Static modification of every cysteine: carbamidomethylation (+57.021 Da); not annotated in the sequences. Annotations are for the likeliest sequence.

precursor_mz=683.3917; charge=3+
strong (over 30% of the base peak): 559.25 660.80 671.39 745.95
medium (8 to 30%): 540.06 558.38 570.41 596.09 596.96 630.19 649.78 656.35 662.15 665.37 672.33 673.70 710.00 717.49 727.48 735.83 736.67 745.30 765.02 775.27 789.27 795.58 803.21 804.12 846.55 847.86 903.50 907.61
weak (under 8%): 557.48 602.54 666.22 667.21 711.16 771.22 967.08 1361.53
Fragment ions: 559.25 -> y5; 771.22 -> y7; 596.96 -> y11^2; 660.80 -> y12^2; 717.49 -> y13^2; 745.95 -> y14^2; 789.27 -> y15^2; 846.55 -> y16^2; 903.50 -> y17^2; 558.38 -> b5; 745.30 -> b14^2
Top candidate: ELNNSGIKPPINVLPSLSR
Confidence in the match: almost certain, 99%
Molecular formula: C90H154N26O28; Monoisotopic mass: 2047.1426 Da; From protein: V-type ATP synthase beta chain (atpB, A0A2T5IRH0); Taxon: Trichococcus patagoniensis; Residues the ladder does not order: E1-L2, P9-N12, V13-L14, P15-R19

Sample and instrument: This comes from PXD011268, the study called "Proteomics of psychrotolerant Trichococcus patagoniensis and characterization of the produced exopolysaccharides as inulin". Derived from Trichococcus patagoniensis. Experimental condition: strain: DSM 18806T; material: cells; treatment: growth at 0 °C; extract: French press lysate, in-gel tryptic digest; fraction: gel slice d. Enzyme: trypsin. MS instrument: LTQ Orbitrap | fragmentation: CID. Fragment masses are of low resolution, good to about 0.5 m/z.